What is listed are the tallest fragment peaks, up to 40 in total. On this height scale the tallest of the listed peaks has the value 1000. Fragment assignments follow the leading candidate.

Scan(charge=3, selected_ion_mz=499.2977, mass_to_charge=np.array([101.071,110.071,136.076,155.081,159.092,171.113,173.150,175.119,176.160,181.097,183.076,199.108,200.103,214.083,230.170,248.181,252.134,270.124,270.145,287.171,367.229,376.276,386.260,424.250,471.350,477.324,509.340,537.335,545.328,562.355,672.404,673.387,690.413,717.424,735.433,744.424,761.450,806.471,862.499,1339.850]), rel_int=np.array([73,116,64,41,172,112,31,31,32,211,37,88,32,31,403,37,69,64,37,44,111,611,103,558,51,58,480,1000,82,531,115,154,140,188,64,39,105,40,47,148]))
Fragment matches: 376.276 (y1 +K[TMT6plex]), 562.355 (y2 +W), 690.413 (y3 +Q), 761.450 (y4 +A), 862.499 (y5 +T), 367.229 (b1 +[TMT6plex]-H), 424.250 (b2 +G), 537.335 (b3 +I), 735.433 (b5 +PT), 806.471 (b6 +A), 545.328 (y2-NH3), 672.404 (y3-H2O), 673.387 (y3-NH3), 744.424 (y4-NH3), 717.424 (b5-H2O), 509.340 (a3), 171.113 (int. GI), 181.097 (int. PT-H2O), 199.108 (int. PT), 200.103 (int. AQ), 252.134 (int. PTA-H2O), 270.145 (int. PTA), 101.071 (imm Q), 110.071 (imm H), 159.092 (imm W), 230.170 (cleaved tag)
Top hit: [TMT6plex]-HGIPTAQWK[TMT6plex]
P(correct): 99%
Modifications: a TMT 6/10/11-plex tag on the N-terminus and a TMT 6/10/11-plex tag on K9
Calculated monoisotopic mass: 1494.8713 Da
Bonds covered: 8 of 8
Protein match: Trifunctional purine biosynthetic protein adenosine-3 (GART, P22102)
Location: 117-125
Observed mass: 1494.871 Da

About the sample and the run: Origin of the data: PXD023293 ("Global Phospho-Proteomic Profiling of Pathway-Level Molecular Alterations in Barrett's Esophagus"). Taxon: Homo sapiens. The sample: material: esophageal biopsy; multiplexed: Barrett's esophagus, paired adjacent normal and non-Barrett's control biopsies. enzyme=trypsin. Spectra from Q Exactive HF-X. Note that fragments of known charge are reported as if singly charged.